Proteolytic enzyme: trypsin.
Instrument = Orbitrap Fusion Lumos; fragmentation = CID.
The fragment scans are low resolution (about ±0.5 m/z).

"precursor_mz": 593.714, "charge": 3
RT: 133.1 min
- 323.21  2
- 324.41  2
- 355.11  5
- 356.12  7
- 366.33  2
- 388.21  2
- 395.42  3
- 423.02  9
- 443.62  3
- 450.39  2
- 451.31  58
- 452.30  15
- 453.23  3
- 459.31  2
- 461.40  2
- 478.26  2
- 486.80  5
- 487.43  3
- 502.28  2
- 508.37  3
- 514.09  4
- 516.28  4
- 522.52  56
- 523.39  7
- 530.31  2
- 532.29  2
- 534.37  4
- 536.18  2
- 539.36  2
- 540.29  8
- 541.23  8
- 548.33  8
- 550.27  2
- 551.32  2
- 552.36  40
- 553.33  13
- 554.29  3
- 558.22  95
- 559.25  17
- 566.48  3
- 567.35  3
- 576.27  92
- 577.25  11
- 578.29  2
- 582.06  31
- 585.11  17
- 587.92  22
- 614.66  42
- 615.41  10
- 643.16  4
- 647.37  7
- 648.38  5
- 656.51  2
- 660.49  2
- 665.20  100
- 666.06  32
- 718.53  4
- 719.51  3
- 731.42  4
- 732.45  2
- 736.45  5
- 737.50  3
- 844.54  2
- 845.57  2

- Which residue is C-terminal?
  K, lysine.

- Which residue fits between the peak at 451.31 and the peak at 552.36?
  The spacing of 101.05 matches threonine (T), whose residue mass is 101.05.

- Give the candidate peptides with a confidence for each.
  (tmtpro)-LLEALQAALTK(tmtpro) (confidence 0.99)

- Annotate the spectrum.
  451.31 y1; 552.36 y2; 736.45 y4; 660.49 b3; 731.42 b4; 844.54 b5; 423.02 b5^2; 522.52 b7^2; 558.22 b8^2; 614.66 b9^2; 665.20 b10^2 or y3; 587.92 precursor-18^3; 452.30 y1+i; 553.33 y2+i; 732.45 b4+i

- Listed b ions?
  b3, b4, b5, b7, b8 and b9.

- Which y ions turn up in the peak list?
  y1, y2 and y4.

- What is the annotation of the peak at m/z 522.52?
  At m/z 522.52: b7^2, corresponding to the first 7 residues (LLEALQA), charge 2+.

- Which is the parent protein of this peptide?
  Paladin (Pald1, D3ZCT5), residues 642 to 652.